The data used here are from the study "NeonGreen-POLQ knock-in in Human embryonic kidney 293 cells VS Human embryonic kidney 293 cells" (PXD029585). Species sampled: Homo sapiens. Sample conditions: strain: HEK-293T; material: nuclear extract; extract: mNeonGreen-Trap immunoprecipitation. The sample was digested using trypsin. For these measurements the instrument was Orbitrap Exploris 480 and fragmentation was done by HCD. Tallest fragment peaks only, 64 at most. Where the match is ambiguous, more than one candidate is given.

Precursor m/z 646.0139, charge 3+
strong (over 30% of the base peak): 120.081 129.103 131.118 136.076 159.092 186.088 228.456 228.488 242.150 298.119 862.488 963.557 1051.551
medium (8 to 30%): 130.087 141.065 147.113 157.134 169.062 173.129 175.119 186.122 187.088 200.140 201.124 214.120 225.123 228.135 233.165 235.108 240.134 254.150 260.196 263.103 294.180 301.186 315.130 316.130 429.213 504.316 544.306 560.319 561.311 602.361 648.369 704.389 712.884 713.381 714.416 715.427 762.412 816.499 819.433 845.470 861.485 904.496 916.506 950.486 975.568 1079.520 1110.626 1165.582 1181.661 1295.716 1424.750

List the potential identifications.
ANINVENAFFTLARDIK (0.99)

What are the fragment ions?
- y_1, 147.11
- y_2, 260.20
- y_5, 602.36
- y_7, 816.50
- y_8, 963.56
- y_9, 1110.63
- y_10, 1181.66
- y_11, 1295.72
- y_11++, 648.37
- y_12, 1424.75
- y_12++, 712.88
- y_13++, 762.41
- y_14++, 819.43
- b_2, 186.09
- y_1-H2O, 129.10
- y_1-NH3, 130.09
- b_2-NH3, 169.06
- ENA internal, 315.13
- immonium F, 120.08
- y_12++ M+1, 713.38